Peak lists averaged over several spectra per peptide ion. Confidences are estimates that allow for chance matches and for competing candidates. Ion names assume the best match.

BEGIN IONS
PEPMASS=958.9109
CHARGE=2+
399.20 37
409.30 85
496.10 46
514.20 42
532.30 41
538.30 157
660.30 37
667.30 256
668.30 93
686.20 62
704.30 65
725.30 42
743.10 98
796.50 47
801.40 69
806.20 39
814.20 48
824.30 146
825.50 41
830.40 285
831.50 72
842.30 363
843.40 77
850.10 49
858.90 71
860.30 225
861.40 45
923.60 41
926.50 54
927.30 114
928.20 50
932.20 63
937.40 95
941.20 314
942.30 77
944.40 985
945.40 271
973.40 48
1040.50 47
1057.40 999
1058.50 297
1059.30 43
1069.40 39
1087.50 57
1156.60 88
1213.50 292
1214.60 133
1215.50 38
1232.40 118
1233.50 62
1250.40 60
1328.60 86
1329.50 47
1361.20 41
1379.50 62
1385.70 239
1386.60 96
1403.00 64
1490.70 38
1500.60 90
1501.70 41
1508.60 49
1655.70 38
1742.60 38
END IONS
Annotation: 409.30: y3, 538.30: y4, 667.30: y5, 830.40: y6, 944.40: y7, 1057.40: y8, 1156.60: y9, 1213.50: y10, 1328.60: y11, 1385.70: y12, 1500.60: y13, 801.40: y14^2+, 858.90: y15^2+, 532.30: b5, 704.30: b7, 860.30: b9, 973.40: b10, 1087.50: b11, 1250.40: b12, 1379.50: b13, 1508.60: b14, 1655.70: b15, 1742.60: b16, 926.50: y7-H2O, 927.30: y7-NH3, 1040.50: y8-NH3, 399.20: b4-H2O, 514.20: b5-H2O, 686.20: b7-H2O, 743.10: b8-H2O, 842.30: b9-H2O, 1069.40: b11-H2O, 1232.40: b12-H2O, 1490.70: b14-H2O, 668.30: y5 isotope, 831.50: y6 isotope, 843.40: b9-H2O isotope, 861.40: b9 isotope, 928.20: y7-NH3 isotope, 945.40: y7 isotope, 1058.50: y8 isotope, 1214.60: y10 isotope, 1329.50: y11 isotope, 1386.60: y12 isotope, 1501.70: y13 isotope
Candidates:
1. EADTDGDGVINYEEFSR (confidence 0.99)
Mods: none
Elemental formula: C80H117N21O34
Species: Schizosaccharomyces pombe
Residues whose order the peaks leave open: E1-A2

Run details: The sample was obtained from Schizosaccharomyces pombe. Ions fragmented via CID. Fragment masses are of low resolution, good to about 0.5 m/z.